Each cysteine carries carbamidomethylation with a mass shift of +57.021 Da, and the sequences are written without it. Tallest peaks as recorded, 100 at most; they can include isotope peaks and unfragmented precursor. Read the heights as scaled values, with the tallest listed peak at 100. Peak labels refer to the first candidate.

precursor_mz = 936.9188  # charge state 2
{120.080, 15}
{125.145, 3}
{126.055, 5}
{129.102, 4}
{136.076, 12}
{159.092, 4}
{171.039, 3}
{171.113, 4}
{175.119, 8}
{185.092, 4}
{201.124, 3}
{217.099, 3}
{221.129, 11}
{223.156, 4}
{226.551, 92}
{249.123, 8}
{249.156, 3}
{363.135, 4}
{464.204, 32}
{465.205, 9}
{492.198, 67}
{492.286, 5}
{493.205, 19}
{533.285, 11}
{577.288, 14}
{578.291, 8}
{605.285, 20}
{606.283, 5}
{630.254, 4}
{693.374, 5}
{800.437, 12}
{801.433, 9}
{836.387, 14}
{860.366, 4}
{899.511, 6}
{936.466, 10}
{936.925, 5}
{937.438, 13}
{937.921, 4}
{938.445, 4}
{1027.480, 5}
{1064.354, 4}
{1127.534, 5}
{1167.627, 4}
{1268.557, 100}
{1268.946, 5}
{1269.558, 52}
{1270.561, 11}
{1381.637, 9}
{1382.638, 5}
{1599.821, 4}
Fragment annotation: immonium Y 136.076, immonium W 159.092, y1 175.119, a4 464.204, a4 isotope 465.205, b4 492.198, b4 isotope 493.205, y4 533.285, a5 577.288, a5 isotope 578.291, b5 605.285, b5 isotope 606.283, y7 836.387, y11 1268.557, y11 isotope 1269.558, y11 2nd isotope 1270.561, y12 1381.637, y12 isotope 1382.638
ID: (-17.03)-QGWHLPGYDTSDWTAR
Probability correct: 0.90
Other candidates: none close
Precursor error: +0.2 ppm
Intensity explained: 59%
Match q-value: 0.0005
Measured neutral mass: 1871.823 Da

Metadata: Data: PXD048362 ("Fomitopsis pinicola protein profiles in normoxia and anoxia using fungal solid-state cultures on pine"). The sample under study is from Fomitopsis pinicola. Protein digestion was performed with trypsin. Instrument for these spectra: Orbitrap Exploris 480.